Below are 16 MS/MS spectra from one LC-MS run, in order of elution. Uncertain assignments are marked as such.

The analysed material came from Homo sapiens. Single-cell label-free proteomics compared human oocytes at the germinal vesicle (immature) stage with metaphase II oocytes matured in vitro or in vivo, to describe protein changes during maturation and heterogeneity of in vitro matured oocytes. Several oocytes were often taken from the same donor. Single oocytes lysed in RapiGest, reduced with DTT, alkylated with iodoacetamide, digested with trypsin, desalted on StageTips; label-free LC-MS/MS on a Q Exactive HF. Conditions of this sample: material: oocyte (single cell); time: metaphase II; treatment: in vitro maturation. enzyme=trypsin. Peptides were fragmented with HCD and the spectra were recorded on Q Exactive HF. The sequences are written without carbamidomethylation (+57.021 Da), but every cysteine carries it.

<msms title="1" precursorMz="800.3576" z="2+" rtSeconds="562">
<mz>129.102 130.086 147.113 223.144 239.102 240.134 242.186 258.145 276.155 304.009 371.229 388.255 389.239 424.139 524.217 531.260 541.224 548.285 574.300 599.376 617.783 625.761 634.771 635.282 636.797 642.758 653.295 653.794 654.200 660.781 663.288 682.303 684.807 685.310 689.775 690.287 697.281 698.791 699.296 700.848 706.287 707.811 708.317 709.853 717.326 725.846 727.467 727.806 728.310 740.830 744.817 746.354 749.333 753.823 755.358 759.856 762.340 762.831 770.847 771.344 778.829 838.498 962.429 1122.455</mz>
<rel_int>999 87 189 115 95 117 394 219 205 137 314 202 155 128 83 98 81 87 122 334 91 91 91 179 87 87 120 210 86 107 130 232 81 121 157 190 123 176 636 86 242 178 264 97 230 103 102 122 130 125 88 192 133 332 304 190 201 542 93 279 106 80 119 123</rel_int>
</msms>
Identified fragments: 147.11: y1 +K, 276.16: y2 +E, 389.24: y3 +L, 599.38: y5 +PL, 727.47: y6 +K, 242.19: b2 +LK, 424.14: b3 +E(+52.91), 129.10: y1-H2O, 130.09: y1-NH3, 258.15: y2-H2O, 371.23: y3-H2O, 838.50: y7-H2O
Peptide matches:
  LKECCEKPLLEK + an iron(III) ion in place of three protons (+52.911 Da) (site open): 0.90
Taxon: Homo sapiens

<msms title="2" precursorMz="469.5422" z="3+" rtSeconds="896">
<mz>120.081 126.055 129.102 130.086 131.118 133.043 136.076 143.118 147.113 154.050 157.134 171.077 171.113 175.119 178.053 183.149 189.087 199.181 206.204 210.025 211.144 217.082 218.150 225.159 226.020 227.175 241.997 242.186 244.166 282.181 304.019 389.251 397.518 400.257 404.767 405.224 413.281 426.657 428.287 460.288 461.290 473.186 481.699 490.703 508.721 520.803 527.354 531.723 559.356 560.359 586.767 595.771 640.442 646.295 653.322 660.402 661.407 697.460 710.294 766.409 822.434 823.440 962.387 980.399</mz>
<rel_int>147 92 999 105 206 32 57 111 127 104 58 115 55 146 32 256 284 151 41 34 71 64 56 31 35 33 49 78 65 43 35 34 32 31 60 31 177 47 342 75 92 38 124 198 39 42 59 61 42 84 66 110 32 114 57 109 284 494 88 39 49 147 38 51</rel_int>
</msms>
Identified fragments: 147.11: y1 +K, 400.26: y4 +GPV, 980.40: y9, 490.70: y9++, 595.77: y11++ +PI, 397.52: y11+++, 217.08: b2 +SE, 129.10: y1-H2O, 130.09: y1-NH3, 962.39: y9-H2O, 481.70: y9-H2O++, 586.77: y11-H2O++, 189.09: a2
Peptide matches:
  SEPIPESNDGPVK with a calcium ion in place of two protons (+37.947 Da) (unlocalised): 0.40

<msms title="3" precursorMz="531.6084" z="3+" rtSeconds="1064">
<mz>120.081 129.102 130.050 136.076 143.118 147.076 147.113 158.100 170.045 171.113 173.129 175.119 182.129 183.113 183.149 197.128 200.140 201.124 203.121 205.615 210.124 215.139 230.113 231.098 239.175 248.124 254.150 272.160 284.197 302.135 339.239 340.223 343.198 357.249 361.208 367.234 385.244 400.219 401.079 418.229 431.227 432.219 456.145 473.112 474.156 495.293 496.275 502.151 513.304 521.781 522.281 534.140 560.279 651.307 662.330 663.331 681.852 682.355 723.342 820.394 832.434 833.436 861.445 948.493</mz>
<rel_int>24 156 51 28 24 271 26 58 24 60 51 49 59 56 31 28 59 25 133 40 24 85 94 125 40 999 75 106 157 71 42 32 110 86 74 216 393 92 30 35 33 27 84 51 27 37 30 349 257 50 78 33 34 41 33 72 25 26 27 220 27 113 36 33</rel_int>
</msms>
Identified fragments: 175.12: y1 +R, 560.28: y6, 723.34: y7 +Y, 820.39: y8 +P, 948.49: y9 +K, 681.85: y13++, 522.28: y10-H2O++, 203.12: a2, 136.08: imm. Y, 682.36: y13++ 13C
Peptide matches:
  MVTEALKPYSSGGPR: 0.80

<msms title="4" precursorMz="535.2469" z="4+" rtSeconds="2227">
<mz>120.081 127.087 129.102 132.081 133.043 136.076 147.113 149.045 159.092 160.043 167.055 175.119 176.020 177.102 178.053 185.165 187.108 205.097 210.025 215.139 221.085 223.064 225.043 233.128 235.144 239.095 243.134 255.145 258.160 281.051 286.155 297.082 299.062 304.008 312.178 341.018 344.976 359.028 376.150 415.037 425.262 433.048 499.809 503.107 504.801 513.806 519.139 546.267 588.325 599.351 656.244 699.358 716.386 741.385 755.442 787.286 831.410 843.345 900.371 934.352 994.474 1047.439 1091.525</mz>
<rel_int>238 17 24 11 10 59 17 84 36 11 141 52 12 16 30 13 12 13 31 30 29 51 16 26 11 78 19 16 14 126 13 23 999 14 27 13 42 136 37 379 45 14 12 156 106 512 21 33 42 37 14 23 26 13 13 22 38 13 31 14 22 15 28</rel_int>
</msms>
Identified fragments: 175.12: y1 +R, 312.18: y2 +H, 425.26: y3 +L, 588.33: y4 +Y, 716.39: y5 +Q, 831.41: y6 +D, 994.47: y7 +Y, 1091.53: y8 +P, 546.27: y8++, 205.10: b2 +FG, 934.35: b8, 1047.44: b9 +L, 286.16: y4-NH3++, 699.36: y5-NH3, 177.10: a2, 120.08: imm. F, 133.04: imm. C(cam), 136.08: imm. Y
Peptide matches:
  FGCETHAMLPYDQYLHR: 0.99
Matched intensity: 17%
Taxon: Homo sapiens
Peptide ends: one end was not made by the enzyme
Order not fixed by the main ion series: F1-G2, C3-M8

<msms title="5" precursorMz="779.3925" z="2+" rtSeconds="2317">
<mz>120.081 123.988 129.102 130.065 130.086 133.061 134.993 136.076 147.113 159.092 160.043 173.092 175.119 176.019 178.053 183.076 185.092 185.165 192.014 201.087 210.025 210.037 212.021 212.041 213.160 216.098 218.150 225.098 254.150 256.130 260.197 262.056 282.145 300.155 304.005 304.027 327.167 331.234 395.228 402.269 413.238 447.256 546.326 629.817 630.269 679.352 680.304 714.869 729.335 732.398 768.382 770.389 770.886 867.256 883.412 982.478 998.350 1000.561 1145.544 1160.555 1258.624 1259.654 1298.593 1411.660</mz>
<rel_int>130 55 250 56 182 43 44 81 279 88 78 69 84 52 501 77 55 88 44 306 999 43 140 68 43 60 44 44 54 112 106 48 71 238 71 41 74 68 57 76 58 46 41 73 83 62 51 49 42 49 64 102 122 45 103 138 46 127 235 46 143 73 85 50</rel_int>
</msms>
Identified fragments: 147.11: y1 +K, 260.20: y2 +L, 331.23: y3 +A, 402.27: y4 +A, 883.41: y8, 982.48: y9 +V, 1145.54: y10 +Y, 1258.62: y11 +L, 629.82: y11++, 679.35: y12++ +V, 714.87: y13++ +A, 201.09: b2 +EA, 300.16: b3 +V, 413.24: b4 +L, 1298.59: b12, 1411.66: b13 +L, 129.10: y1-H2O, 130.09: y1-NH3, 183.08: b2-H2O, 282.15: b3-H2O, 395.23: b4-H2O, 173.09: a2, 770.39: p-H2O++, 185.17: VL-CO internal, 213.16: VL internal, 216.10: SQ internal, 136.08: imm. Y, 770.89: p-H2O++ 13C
Peptide matches:
  EAVLYVDSQEAALK plus a sodium ion in place of a proton (+21.982 Da), site not determined: 0.90
Taxon: Homo sapiens

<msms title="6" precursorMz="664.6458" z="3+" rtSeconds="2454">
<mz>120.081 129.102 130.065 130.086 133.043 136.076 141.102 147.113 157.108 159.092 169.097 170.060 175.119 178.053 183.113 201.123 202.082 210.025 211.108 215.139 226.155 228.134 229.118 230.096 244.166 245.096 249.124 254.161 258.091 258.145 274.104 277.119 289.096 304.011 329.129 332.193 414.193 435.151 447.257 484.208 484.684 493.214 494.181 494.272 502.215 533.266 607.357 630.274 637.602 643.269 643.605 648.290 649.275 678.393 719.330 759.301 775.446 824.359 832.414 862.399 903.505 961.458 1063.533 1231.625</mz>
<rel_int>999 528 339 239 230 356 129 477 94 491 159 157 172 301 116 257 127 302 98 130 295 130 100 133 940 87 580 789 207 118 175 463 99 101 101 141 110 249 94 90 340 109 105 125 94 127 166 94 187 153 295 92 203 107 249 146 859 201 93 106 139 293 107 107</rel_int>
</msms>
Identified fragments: 175.12: y1 +R, 494.27: y4 +ATF, 607.36: y5 +L, 678.39: y6 +A, 775.45: y7 +P, 903.51: y8 +Q, 1063.53: y9 +C, 1231.63: y11 +PA, 229.12: b2 +EV, 502.22: b5 +TGD, 759.30: b7 +PC, 157.11: y1-H2O, 211.11: b2-H2O, 484.21: b5-H2O, 201.12: a2, 258.15: VTG internal, 274.10: TGD internal, 329.13: CPA internal, 120.08: imm. F, 133.04: imm. C(cam)
Peptide matches:
  EVTGDPCPACQPALATFR via the M+2 peak: 0.99
Matched intensity: 28%
Taxon: Homo sapiens
Order not fixed by the main ion series: E1-V2, T3-D5, P6-C7, P8-A9, A15-F17

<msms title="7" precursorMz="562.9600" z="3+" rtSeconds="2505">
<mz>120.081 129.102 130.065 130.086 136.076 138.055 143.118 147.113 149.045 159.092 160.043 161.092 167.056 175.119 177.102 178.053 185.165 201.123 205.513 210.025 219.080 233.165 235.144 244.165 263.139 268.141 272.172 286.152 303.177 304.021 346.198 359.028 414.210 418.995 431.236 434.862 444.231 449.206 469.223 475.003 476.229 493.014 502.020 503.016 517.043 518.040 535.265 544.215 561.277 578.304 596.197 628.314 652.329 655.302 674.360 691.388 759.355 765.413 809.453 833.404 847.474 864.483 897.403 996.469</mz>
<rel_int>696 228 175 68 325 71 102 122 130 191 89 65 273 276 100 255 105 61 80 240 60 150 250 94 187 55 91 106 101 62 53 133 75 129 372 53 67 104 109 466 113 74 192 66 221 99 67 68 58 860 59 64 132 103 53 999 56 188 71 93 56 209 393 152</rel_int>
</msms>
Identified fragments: 175.12: y1 +R, 303.18: y2 +Q, 431.24: y3 +Q, 578.30: y4 +F, 691.39: y5 +L, 346.20: y5++, 847.47: y7 +GV, 219.08: b2 +AM(+15.99), 469.22: b4 +LH, 655.30: b5 +W, 897.40: b8 +ANG, 449.21: b8++, 996.47: b9 +V, 286.15: y2-NH3, 414.21: y3-NH3, 561.28: y4-NH3, 674.36: y5-NH3, 833.40: b8-CH4SO, 120.08: imm. F, 159.09: imm. W
Peptide matches:
  AM(+15.99)LHWANGVLFQQR: 0.99
Matched intensity: 45%
Taxon: Homo sapiens
Peptide ends: one end was not made by the enzyme
Order not fixed by the main ion series: A1-M2, L3-H4, A6-N7

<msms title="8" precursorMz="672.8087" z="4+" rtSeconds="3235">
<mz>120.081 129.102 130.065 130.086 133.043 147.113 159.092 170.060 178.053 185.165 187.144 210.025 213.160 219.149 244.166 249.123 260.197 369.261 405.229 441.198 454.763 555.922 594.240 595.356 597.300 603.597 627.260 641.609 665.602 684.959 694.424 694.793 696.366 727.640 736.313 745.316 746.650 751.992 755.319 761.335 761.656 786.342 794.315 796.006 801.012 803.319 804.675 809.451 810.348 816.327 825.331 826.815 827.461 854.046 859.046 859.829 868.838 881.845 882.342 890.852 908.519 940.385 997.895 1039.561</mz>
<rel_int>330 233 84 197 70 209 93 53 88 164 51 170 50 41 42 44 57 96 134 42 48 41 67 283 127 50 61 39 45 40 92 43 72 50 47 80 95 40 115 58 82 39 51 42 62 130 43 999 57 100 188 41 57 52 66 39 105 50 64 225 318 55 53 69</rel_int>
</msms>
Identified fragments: none
Peptide matches: no reliable match

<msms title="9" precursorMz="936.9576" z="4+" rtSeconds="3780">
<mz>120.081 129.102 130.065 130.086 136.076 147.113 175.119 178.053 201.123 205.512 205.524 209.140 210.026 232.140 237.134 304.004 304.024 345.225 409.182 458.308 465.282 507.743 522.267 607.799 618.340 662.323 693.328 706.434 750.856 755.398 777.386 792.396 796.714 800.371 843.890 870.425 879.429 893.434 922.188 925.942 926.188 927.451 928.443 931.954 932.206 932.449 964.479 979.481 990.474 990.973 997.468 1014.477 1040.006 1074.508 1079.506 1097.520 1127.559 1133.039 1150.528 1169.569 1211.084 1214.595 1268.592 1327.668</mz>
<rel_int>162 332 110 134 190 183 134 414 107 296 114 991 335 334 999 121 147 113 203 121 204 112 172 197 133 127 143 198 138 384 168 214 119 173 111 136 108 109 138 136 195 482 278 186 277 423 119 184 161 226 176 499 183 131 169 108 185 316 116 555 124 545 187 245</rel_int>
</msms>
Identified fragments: 175.12: y1 +R, 232.14: y2 +G, 345.23: y3 +I, 458.31: y4 +I, 618.34: y5 +C, 755.40: y6 +H, 870.43: y7 +D, 927.45: y8 +G, 1014.48: y9 +S, 507.74: y9++, 1127.56: y10 +L, 1214.60: y11 +S, 607.80: y11++, 1327.67: y12 +I, 879.43: y16++, 979.48: y18++ +SI, 237.13: b2 +HV, 409.18: b4 +GD, 522.27: b5 +L, 693.33: b7 +GN, 792.40: b8 +V, 964.48: b10 +TA, 1079.51: b11 +D, 997.47: b30+++, 209.14: a2, 932.45: p-H2O++++, 201.12: VT internal
Peptide matches:
  HVGDLGNVTADKDGVADVSIEDSVISLSGDHCIIGR with an aluminium ion in place of three protons (+23.958 Da); the site is not settled: 0.90
Taxon: Homo sapiens

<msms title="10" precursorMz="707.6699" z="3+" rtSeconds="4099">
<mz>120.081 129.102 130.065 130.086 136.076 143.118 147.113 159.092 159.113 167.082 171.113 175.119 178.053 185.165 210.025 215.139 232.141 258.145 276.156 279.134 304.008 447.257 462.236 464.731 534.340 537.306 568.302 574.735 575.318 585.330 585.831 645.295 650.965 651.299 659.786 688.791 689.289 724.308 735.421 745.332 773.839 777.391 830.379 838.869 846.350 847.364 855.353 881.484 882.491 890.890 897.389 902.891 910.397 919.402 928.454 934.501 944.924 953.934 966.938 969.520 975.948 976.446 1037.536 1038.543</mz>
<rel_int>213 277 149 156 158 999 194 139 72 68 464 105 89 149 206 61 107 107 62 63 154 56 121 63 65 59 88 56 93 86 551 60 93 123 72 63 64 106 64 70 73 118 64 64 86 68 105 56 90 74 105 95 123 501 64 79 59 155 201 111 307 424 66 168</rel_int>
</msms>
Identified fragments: 147.11: y1 +K, 276.16: y2 +E, 462.24: y3 +W, 575.32: y4 +L, 890.89: y14++, 919.40: y15++ +G, 975.95: y16++ +I, 650.97: y16+++, 171.11: b2 +AV, 1037.54: b10, 129.10: y1-H2O, 130.09: y1-NH3, 258.15: y2-H2O, 838.87: y13-NH3++, 910.40: y15-H2O++, 966.94: y16-H2O++, 143.12: a2, 215.14: LT internal, 136.08: imm. Y, 159.09: imm. W, 651.30: y16+++ 13C, 976.45: y16++ 13C
Peptide matches:
  AVIGSTYMLTQDEVLWEK with a calcium ion in place of two protons (+37.947 Da); the site is not settled: 0.90
Taxon: Homo sapiens

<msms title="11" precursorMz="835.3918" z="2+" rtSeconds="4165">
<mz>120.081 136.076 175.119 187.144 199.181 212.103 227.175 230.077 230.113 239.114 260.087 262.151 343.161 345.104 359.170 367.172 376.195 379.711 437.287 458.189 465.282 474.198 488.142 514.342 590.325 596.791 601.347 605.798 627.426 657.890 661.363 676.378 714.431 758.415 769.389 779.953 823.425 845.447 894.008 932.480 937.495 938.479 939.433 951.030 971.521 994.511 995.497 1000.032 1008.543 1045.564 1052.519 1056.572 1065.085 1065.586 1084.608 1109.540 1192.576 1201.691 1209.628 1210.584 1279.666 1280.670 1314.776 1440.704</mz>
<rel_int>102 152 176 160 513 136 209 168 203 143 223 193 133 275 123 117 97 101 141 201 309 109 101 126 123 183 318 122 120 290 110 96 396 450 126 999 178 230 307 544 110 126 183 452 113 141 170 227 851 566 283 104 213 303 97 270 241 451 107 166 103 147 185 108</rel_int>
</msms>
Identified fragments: 230.11: y2 +PN, 367.17: y3 +H, 939.43: y8, 1052.52: y9 +L, 260.09: b3 +SDG, 212.10: y2-H2O, 488.14: b5-NH3
Peptide matches:
  SDGMNILCDALLHPN: 0.80

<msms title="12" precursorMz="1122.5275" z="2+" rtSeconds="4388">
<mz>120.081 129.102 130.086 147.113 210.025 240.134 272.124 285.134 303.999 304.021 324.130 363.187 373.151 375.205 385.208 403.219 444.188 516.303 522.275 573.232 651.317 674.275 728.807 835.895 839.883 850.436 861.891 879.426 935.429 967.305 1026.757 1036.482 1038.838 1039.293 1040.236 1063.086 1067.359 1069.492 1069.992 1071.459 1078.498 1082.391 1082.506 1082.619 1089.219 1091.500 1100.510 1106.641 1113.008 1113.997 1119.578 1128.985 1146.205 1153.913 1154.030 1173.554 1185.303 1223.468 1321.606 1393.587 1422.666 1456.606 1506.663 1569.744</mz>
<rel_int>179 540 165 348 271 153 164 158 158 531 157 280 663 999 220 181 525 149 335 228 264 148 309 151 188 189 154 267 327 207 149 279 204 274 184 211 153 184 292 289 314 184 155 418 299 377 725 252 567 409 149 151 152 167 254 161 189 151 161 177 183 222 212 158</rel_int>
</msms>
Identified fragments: 147.11: y1 +K, 375.21: y3 +PM, 522.28: y4 +F, 651.32: y5 +E, 879.43: y7 +LD, 403.22: b4, 516.30: b5 +I, 129.10: y1-H2O, 130.09: y1-NH3, 272.12: b3-H2O, 385.21: b4-H2O, 1091.50: b10-NH3, 120.08: imm. F
Peptide matches:
  TTSLILDTPQAADLDEFPMK and a calcium ion in place of two protons (+37.947 Da), position not fixed by the fragments: 0.40

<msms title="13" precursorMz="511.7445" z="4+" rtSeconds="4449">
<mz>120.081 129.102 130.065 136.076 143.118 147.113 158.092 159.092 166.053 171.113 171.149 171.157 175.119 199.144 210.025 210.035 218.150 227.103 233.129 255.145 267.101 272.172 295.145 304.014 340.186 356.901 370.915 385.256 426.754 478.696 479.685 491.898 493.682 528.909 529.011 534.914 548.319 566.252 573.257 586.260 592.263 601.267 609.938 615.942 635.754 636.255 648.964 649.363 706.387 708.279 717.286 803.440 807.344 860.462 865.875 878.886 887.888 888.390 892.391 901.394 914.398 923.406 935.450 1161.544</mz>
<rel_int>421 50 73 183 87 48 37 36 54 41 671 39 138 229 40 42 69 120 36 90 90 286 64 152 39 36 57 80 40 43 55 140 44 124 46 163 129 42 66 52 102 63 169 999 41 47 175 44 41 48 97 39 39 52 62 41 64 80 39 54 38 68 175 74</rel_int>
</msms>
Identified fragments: 175.12: y1 +R, 272.17: y2 +P, 385.26: y3 +I, 548.32: y4 +Y, 649.36: y5 +T, 706.39: y6 +G, 803.44: y7 +P, 860.46: y8 +G, 887.89: y15++, 923.41: y16++ +A, 199.14: b2 +VV, 158.09: y1-NH3, 255.15: y2-NH3, 878.89: y15-H2O++, 914.40: y16-H2O++, 171.15: a2, 120.08: imm. F, 136.08: imm. Y, 159.09: imm. W, 888.39: y15++ 13C
Peptide matches:
  VVAGDEWLFEGPGTYIPR, carrying a calcium ion in place of two protons (+37.947 Da) at an undetermined site: 0.90
Taxon: Homo sapiens

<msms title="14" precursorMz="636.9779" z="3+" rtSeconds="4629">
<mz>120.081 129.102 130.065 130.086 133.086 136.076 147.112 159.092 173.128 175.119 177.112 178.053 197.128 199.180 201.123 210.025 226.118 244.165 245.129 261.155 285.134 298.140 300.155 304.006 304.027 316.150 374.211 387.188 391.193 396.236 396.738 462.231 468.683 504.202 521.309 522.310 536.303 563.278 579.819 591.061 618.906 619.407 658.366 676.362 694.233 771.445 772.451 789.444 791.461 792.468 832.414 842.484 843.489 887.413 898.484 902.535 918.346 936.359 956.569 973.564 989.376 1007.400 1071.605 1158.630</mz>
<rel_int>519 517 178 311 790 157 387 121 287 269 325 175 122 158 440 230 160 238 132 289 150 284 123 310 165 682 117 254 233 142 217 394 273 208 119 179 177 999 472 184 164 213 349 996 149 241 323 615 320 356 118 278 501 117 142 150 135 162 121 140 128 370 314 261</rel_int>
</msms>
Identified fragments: 175.12: y1 +R, 391.19: y3 +SE, 462.23: y4 +A, 563.28: y5 +T, 676.36: y6 +L, 789.44: y7 +L, 902.54: y8 +L, 973.56: y9 +A, 694.23: b6, 936.36: b8 +LE, 1007.40: b9 +A, 918.35: b8-H2O
Peptide matches:
  TCESDTLEALLLTASER: 0.99
Matched intensity: 25%
Taxon: Homo sapiens
Order not fixed by the main ion series: T1-T6, L7-E8, S15-E16

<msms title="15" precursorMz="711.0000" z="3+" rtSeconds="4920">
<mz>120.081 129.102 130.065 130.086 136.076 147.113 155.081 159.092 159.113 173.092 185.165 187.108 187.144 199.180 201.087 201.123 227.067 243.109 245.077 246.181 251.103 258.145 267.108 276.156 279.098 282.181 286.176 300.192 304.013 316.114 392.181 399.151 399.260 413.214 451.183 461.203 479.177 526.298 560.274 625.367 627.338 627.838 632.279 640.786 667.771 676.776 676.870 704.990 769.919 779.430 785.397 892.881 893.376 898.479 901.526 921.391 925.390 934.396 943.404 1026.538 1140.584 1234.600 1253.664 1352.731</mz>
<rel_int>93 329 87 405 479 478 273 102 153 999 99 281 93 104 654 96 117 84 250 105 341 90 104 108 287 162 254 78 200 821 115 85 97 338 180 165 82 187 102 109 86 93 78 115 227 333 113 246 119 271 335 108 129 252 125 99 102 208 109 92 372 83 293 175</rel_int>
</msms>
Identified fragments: 147.11: y1 +K, 246.18: y2 +V, 779.43: y7, 245.08: b2 +ED, 316.11: b3 +A, 129.10: y1-H2O, 130.09: y1-NH3, 201.12: y4-NH3++, 227.07: b2-H2O, 399.15: b4-H2O, 704.99: p-H2O+++, 286.18: ATI internal, 136.08: imm. Y, 159.09: imm. W
Peptide matches:
  EDATIWWPLSDPTYATVK, carrying a potassium ion in place of a proton (+37.956 Da) at an undetermined site: 0.40

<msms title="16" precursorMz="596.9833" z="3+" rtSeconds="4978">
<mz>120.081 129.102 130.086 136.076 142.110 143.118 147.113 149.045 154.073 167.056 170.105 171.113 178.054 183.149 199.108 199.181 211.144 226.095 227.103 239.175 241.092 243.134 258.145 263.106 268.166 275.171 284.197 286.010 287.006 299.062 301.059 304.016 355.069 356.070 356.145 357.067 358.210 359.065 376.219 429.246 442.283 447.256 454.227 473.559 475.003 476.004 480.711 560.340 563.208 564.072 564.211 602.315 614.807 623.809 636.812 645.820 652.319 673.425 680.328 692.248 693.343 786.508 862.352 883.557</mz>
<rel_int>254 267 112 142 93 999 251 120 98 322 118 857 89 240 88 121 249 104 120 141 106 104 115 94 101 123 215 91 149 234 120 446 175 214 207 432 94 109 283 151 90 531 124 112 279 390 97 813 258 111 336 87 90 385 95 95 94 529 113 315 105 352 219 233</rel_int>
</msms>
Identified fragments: 147.11: y1 +K, 275.17: y2 +Q, 376.22: y3 +T, 447.26: y4 +A, 560.34: y5 +L, 673.43: y6 +I, 786.51: y7 +L, 883.56: y8 +P, 442.28: y8++, 171.11: b2 +GL, 284.20: b3 +L, 563.21: b5 +PE(+52.91), 692.25: b6 +E, 129.10: y1-H2O, 130.09: y1-NH3, 258.15: y2-NH3, 358.21: y3-H2O, 429.25: y4-H2O, 143.12: a2, 183.15: LP-CO internal, 199.11: TP internal, 211.14: LP internal, 243.13: EL internal
Peptide matches:
  GLLPEELTPLILATQK with an iron(III) ion in place of three protons (+52.911 Da); the site is not settled: 0.90
Taxon: Homo sapiens